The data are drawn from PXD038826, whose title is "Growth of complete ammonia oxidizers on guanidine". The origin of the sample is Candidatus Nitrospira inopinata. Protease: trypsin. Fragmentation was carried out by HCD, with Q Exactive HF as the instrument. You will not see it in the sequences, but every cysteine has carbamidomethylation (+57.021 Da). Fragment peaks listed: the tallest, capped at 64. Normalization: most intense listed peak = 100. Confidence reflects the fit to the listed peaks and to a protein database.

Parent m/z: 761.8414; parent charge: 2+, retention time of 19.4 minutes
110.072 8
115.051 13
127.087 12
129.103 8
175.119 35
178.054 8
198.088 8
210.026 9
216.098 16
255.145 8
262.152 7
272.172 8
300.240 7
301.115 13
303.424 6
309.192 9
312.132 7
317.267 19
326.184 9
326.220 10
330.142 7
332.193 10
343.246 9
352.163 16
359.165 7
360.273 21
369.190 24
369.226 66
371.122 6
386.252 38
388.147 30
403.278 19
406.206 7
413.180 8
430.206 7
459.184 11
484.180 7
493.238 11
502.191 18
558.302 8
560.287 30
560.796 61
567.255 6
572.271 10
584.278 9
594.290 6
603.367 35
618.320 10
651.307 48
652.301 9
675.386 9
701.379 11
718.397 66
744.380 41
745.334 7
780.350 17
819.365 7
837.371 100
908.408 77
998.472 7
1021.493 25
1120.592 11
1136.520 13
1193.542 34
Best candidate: [Carbamyl]-ASQGDLAGEGTSGSSR
Reliability: 0.80
Not ruled out: anything else, probability 0.20
Observed mass: 1521.668 Da
What each peak is: 175.12 = y1 | 262.15 = y2 | 406.21 = y4 | 493.24 = y5 | 594.29 = y6 | 651.31 = y7 | 780.35 = y8 | 837.37 = y9 | 908.41 = y10 | 1021.49 = y11 | 1136.52 = y12 | 1193.54 = y13 | 115.05 = b1 | 330.14 = b3 | 502.19 = b5 | 819.37 = y9-18 | 652.30 = y14-18(2+) | 312.13 = b3-18 | 484.18 = b5-18 | 301.12 = internal QGD | 388.15 = internal SQGD